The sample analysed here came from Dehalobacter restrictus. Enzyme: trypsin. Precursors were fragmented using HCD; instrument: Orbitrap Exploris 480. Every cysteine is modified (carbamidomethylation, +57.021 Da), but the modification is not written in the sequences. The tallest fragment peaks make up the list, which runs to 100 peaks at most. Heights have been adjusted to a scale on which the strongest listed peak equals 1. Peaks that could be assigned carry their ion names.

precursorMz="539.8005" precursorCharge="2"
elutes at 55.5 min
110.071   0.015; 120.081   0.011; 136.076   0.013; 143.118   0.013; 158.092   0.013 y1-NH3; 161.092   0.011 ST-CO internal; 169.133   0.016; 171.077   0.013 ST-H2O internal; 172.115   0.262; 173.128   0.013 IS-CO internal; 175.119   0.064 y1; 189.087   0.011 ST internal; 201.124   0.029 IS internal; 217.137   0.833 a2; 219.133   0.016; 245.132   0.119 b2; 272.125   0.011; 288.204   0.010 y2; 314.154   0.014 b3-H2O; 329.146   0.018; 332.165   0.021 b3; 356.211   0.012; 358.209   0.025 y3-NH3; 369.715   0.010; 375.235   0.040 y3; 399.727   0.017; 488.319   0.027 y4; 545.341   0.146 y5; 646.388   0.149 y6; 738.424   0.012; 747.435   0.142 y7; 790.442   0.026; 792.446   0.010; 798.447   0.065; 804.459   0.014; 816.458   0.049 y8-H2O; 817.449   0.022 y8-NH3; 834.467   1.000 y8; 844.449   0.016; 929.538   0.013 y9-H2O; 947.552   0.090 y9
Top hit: MISTTGISLR, probability 0.99
Molecular formula: C45H83N13O15S
Calculated monoisotopic mass: 1077.5852 Da
Error: +1.1 ppm
Explained intensity: 84%
Bonds covered: 9 of 9
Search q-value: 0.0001